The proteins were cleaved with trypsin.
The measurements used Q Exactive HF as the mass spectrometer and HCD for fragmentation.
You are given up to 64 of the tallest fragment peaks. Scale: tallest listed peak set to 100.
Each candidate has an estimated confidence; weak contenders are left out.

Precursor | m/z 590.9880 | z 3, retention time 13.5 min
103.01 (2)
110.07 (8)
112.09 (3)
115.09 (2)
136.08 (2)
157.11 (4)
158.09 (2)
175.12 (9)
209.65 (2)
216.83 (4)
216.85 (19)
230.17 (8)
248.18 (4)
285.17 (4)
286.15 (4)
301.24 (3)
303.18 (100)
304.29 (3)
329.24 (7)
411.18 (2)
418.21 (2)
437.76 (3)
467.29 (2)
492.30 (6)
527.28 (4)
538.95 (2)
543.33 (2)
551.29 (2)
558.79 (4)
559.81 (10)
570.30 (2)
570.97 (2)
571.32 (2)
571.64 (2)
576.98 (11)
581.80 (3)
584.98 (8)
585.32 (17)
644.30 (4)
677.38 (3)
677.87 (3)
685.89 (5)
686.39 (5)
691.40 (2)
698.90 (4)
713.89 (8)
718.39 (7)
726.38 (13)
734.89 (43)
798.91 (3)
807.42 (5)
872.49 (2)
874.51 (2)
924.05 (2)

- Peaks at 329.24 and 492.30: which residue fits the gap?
  That is a gap of 163.06, so it matches tyrosine (Y) (residue mass 163.06).

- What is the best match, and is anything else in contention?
  [TMT6plex]-VYPERPRPEDQR
Estimated probability: 0.99

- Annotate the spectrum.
  175.12 (y1); 303.18 (y2); 418.21 (y3); 644.30 (y5); 527.28 (y8^2+); 329.24 (b1); 492.30 (b2); 718.39 (b4); 874.51 (b5); 437.76 (b5^2+); 677.38 (b9^2+); 734.89 (b10^2+); 157.11 (y1-H2O); 158.09 (y1-NH3); 285.17 (y2-H2O); 286.15 (y2-NH3); 726.38 (b10-NH3^2+); 301.24 (a1); 584.98 (p-H2O^3+); 585.32 (p-NH3^3+); 112.09 (imm R-NH3); 136.08 (imm Y); 230.17 (cleaved tag); 677.87 (b9^2+ M+1)

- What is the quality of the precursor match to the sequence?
  The theoretical m/z is 590.9865, which gives an error of +2.6 ppm.

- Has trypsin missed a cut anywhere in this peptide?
  None.

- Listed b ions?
  b1, b2, b4, b5, b9 and b10.

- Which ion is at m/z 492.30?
  Peak at m/z 492.30, assigned b2: the first 2 residues (VY), charge 1+.